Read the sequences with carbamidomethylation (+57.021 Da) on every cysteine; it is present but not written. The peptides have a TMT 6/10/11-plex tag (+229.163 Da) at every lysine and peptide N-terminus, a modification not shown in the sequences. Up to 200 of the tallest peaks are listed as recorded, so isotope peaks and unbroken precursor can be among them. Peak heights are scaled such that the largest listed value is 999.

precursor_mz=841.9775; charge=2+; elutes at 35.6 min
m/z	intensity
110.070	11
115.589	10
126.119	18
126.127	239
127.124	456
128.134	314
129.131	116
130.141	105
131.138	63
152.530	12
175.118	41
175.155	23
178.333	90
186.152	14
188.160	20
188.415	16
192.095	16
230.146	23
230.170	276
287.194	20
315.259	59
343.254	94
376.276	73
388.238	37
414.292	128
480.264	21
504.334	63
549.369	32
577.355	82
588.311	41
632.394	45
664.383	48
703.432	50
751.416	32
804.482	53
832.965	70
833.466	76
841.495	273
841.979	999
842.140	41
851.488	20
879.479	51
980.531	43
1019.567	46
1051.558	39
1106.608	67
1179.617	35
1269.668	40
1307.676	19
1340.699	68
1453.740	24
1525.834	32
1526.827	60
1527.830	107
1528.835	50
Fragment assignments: 376.276 [y1] | 504.334 [y2] | 632.394 [y3] | 703.432 [y4] | 804.482 [y5] | 1019.567 [y7] | 1106.608 [y8] | 1269.668 [y9] | 1340.699 [y10] | 343.254 [b1] | 414.292 [b2] | 577.355 [b3] | 664.383 [b4] | 751.416 [b5] | 879.479 [b6] | 980.531 [b7] | 1051.558 [b8] | 1179.617 [b9] | 1307.676 [b10] | 315.259 [a1] | 549.369 [a3] | 851.488 [a6] | 832.965 [precursor-H2O 2+] | 841.979 [precursor 2+] | 230.170 [cleaved tag] | 126.119 [reporter ion] | 126.127 [reporter ion] | 127.124 [reporter ion] | 128.134 [reporter ion] | 129.131 [reporter ion] | 130.141 [reporter ion] | 131.138 [reporter ion] | 833.466 [precursor-H2O 2+ 13C]
Sequences that fit:
1. LAYSSQTAQQK (confidence 99%)
Modified residues: only the fixed ones; Formula: C68[13C]8H125N17[15N]2O23; Calculated monoisotopic mass: 1681.9405 Da; Precursor error: -0.0 ppm; Explained intensity: 80%; Bonds covered: 10 of 10; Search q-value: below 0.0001; Organism: Homo sapiens; Order taken from the database: none

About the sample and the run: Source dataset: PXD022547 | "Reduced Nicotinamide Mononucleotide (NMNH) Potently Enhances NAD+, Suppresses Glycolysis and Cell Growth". Taxonomy: Homo sapiens. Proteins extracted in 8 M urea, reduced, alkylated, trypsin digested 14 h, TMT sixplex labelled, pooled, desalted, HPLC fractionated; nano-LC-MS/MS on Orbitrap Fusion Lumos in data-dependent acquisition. The sample: material: cultured cells. Proteins were cut into peptides with trypsin. Acquisition details: instrument Orbitrap Fusion Lumos, fragmentation HCD.